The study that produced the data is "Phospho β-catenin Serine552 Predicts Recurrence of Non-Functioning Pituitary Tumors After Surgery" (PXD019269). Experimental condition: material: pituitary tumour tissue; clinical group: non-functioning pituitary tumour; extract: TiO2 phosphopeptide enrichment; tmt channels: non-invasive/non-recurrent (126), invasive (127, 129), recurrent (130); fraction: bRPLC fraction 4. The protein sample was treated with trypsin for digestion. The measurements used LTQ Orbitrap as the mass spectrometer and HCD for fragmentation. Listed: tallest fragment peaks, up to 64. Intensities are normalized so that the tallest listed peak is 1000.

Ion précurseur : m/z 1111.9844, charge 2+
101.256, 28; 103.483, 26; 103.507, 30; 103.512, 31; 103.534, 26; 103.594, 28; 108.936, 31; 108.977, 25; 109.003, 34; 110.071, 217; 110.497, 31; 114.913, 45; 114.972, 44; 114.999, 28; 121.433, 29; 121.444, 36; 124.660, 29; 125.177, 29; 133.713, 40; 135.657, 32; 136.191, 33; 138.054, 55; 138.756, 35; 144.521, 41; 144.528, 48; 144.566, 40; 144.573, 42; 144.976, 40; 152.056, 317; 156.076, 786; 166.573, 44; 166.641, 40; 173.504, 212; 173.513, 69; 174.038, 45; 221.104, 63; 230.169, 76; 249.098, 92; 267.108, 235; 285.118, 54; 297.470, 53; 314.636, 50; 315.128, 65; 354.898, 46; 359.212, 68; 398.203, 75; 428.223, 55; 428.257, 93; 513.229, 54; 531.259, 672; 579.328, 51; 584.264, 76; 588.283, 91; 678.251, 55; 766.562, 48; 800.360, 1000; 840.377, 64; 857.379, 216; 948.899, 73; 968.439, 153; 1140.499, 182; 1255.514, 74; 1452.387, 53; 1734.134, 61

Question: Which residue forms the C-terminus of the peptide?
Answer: H, that is, histidine.

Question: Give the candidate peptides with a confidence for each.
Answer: {"[TMT6plex]-EGDGPDGPADDGAGAQADLEH": 0.99}

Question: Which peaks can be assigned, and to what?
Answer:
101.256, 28 ?; 103.483, 26 ?; 103.507, 30 ?; 103.512, 31 ?; 103.534, 26 ?; 103.594, 28 ?; 108.936, 31 ?; 108.977, 25 ?; 109.003, 34 ?; 110.071, 217 Imm-H; 110.497, 31 ?; 114.913, 45 ?; 114.972, 44 ?; 114.999, 28 ?; 121.433, 29 ?; 121.444, 36 ?; 124.660, 29 ?; 125.177, 29 ?; 133.713, 40 ?; 135.657, 32 ?; 136.191, 33 ?; 138.054, 55 ?; 138.756, 35 ?; 144.521, 41 ?; 144.528, 48 ?; 144.566, 40 ?; 144.573, 42 ?; 144.976, 40 ?; 152.056, 317 ?; 156.076, 786 y1; 166.573, 44 ?; 166.641, 40 ?; 173.504, 212 ?; 173.513, 69 ?; 174.038, 45 ?; 221.104, 63 ?; 230.169, 76 tag ion; 249.098, 92 ?; 267.108, 235 y2-H2O; 285.118, 54 y2; 297.470, 53 ?; 314.636, 50 ?; 315.128, 65 int(QAD); 354.898, 46 ?; 359.212, 68 b1; 398.203, 75 y3; 428.223, 55 ?; 428.257, 93 ?; 513.229, 54 y4; 531.259, 672 b3; 579.328, 51 ?; 584.264, 76 y5; 588.283, 91 b4; 678.251, 55 ?; 766.562, 48 ?; 800.360, 1000 b6; 840.377, 64 y8; 857.379, 216 b7; 948.899, 73 ?; 968.439, 153 y10; 1140.499, 182 b10; 1255.514, 74 b11; 1452.387, 53 ?; 1734.134, 61 ?